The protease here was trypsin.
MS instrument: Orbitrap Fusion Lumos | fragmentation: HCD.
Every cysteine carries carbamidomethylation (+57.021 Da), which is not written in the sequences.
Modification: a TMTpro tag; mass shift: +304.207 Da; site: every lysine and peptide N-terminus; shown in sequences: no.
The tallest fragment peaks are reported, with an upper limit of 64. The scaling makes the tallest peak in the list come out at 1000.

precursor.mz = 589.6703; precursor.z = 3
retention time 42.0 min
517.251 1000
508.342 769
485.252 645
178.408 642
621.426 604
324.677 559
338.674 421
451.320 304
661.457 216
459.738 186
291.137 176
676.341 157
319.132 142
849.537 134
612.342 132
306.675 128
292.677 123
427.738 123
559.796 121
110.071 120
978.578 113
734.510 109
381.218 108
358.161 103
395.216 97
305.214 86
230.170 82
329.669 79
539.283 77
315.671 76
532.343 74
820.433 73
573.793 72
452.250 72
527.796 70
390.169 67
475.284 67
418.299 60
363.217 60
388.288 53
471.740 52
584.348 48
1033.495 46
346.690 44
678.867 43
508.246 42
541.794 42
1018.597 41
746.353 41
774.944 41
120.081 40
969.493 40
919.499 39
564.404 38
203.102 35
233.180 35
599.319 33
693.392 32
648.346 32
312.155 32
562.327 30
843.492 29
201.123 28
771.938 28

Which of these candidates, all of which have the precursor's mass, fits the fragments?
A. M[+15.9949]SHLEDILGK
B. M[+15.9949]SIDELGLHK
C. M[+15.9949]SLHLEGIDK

A, sequence M[+15.9949]SHLEDILGK.

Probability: 99%
Peaks accounted for: 451.32 (y1); 508.34 (y2); 621.43 (y3); 734.51 (y4); 849.54 (y5); 978.58 (y6); 452.25 (b1); 539.28 (b2); 676.34 (b3); 338.67 (b3++); 395.22 (b4++); 459.74 (b5++); 1033.50 (b6); 517.25 (b6++); 573.79 (b7++); 475.28 (b2-CH4SO); 612.34 (b3-CH4SO); 329.67 (b3-H2O++); 969.49 (b6-CH4SO); 508.25 (b6-H2O++); 648.35 (a3); 358.16 (internal LED); 110.07 (imm(H)); 305.21 (tag ion)